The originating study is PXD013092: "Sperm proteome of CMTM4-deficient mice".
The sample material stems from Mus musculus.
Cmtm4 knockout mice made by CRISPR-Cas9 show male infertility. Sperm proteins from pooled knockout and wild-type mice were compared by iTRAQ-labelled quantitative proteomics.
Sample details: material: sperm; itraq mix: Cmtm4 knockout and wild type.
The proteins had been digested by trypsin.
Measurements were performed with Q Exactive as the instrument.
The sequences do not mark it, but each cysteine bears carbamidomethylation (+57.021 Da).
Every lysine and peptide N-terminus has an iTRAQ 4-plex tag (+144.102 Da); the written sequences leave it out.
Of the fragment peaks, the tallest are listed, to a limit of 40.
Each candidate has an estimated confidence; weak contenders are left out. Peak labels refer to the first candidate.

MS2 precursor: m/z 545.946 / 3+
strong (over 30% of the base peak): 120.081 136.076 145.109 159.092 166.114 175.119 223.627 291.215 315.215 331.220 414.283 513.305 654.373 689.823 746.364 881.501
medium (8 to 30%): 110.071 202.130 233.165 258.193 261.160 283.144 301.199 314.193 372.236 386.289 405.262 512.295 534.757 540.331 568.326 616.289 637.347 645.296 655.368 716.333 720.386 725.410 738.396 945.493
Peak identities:
ion	m/z
imm F	120.08
imm Y	136.08
whole tag	145.11
y2++	166.11
y1	175.12
y3++	223.63
b1	258.19
y2-NH3	314.19
y2	331.22
b2	405.26
y9++	534.76
a3	540.33
b3	568.33
y10++	616.29
b4-H2O	637.35
y5-NH3	645.30
y11++	689.82
y6-NH3	716.33
b5-H2O	738.40
Best match: LFYSTFATDDRR
Est. probability: 99%
Modifications: only the fixed ones
Intensity explained: 53%
From protein: Enoyl-CoA hydratase, mitochondrial (Echs1, Q8BH95)
Protein's organism: Mus musculus
Neutral mass: 1634.816 Da